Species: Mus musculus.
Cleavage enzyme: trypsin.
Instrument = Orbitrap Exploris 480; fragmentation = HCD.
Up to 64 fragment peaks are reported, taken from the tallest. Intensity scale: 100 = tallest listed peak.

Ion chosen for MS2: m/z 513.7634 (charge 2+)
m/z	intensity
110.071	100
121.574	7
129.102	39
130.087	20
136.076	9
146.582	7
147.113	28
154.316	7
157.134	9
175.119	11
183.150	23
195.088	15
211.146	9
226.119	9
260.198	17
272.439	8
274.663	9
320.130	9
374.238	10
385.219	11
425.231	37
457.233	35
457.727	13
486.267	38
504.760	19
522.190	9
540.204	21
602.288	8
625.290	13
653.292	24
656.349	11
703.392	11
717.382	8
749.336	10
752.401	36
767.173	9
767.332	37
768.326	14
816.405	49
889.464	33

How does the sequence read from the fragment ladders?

The precursor ion at m/z 513.7634 carries charge 2+, so its neutral mass is 1025.512 Da.

y series, reading in from the C-terminus, initial value water plus a proton (19.018):
y1 147.113: +128.095 = K
y2 260.198: +113.085 = L/I
y3 374.238: +114.040 = N
y 703.392: +329.154 = an unread stretch
y 889.464: +186.072 = a gap (could be W, or A + D, or E + G, in either order)
Subtract the last y ion from the whole peptide (MH+): 137.06 = H

Stepping through the b ions from the N-terminus, beginning from a proton (1.007):
b2 195.088: +194.081 = a gap (could be G + H, in either order)
b 540.204: +345.116 = an unread stretch
b 653.292: +113.088 = L/I
b 767.332: +114.040 = N
Difference between MH+ less water and the last b ion: 241.18 = a gap (could be K + L/I, in either order)

From b 195.088, y 889.464 and the neutral mass: 57.03 = G
From b 195.088, y 703.392 and the neutral mass: 129.05 = E
From b 540.204, y 703.392 and the neutral mass: 216.07 = a gap (could be D + T, or E + S, in either order)

That gives HGE[216.07 Da]LNLK; these steps do not settle the rest. Mass does not tell L from I, so L stands for either.

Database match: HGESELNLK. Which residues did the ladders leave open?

SE weighs 216.075, for the gap of 216.07.
The peptide's calculated mass is 1025.514 Da.

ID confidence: near certain
Annotated peaks: imm(H) = 110.071, y1-18 = 129.102, y1-17 = 130.087, y1 = 147.113, b2 = 195.088, y2 = 260.198, y3 = 374.238, p-18^2 = 504.760, b5-18 = 522.190, b5 = 540.204, b6 = 653.292, y6 = 703.392, b7-18 = 749.336, b7 = 767.332, y8 = 889.464